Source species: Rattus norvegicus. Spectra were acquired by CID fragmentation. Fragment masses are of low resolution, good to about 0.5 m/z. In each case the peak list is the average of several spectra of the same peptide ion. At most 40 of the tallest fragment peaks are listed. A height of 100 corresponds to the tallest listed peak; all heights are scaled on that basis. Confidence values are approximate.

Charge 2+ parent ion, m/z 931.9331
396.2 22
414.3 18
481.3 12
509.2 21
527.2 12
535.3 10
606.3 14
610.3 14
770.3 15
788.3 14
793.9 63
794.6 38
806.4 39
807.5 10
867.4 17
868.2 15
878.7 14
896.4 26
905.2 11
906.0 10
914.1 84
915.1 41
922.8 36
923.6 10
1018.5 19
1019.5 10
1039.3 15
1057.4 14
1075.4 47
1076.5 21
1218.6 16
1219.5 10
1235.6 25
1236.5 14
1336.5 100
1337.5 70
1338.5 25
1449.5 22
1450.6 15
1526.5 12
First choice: EFHITC[Carbamidomethyl]GPDSLATDATK (prob. 0.99)
Modified residues: carbamidomethylation on C6; Matched intensity: 71%
Peak annotations:
396.2 22 b3-H2O
414.3 18 b3
481.3 12 n/a
509.2 21 b4-H2O
527.2 12 b4
535.3 10 y5
606.3 14 y6
610.3 14 b5-H2O
770.3 15 b6-H2O
788.3 14 b6
793.9 63 y15++
794.6 38 n/a
806.4 39 y8
807.5 10 y8 isotope
867.4 17 y16++
868.2 15 n/a
878.7 14 n/a
896.4 26 n/a
905.2 11 n/a
906.0 10 n/a
914.1 84 n/a
915.1 41 n/a
922.8 36 p-H2O++
923.6 10 n/a
1018.5 19 y10
1019.5 10 y10 isotope
1039.3 15 b9-H2O
1057.4 14 b9
1075.4 47 y11
1076.5 21 y11 isotope
1218.6 16 y12-NH3
1219.5 10 y12-NH3 isotope
1235.6 25 y12
1236.5 14 y12 isotope
1336.5 100 y13
1337.5 70 y13 isotope
1338.5 25 n/a
1449.5 22 y14
1450.6 15 y14 isotope
1526.5 12 b14-H2O